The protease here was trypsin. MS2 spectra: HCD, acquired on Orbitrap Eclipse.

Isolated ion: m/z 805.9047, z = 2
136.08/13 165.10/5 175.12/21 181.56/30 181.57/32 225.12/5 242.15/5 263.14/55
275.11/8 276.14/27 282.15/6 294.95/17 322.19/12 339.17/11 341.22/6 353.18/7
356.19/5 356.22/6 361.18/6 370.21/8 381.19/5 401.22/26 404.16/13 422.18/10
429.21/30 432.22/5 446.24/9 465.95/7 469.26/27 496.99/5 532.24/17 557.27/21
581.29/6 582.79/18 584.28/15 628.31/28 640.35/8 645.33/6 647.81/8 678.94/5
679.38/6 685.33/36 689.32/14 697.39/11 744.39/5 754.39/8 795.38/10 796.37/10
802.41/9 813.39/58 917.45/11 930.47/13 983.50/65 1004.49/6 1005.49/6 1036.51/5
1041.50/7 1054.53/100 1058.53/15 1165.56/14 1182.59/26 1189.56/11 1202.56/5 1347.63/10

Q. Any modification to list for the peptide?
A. Yes (cyclisation to pyroglutamate on the N-terminus and acetylation on K7).

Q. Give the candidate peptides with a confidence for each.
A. (pyro)-QGLFQAK(ac)QTDFFR
ID confidence: 0.98

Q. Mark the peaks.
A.
- y1, 175.12
- int. AK(ac), 242.15
- int. FQ, 276.14
- b3, 282.15
- y2, 322.19
- int. QAK(ac), 370.21
- a4, 401.22
- b4, 429.21
- int. GLFQ, 446.24
- y3, 469.26
- b5, 557.27
- y9-18^2, 582.79
- y4, 584.28
- b6, 628.31
- y5, 685.33
- y6-18, 795.38
- y6-17, 796.37
- y6, 813.39
- y7, 983.50
- y8-18, 1036.51
- y8, 1054.53
- y9-17, 1165.56
- y9, 1182.59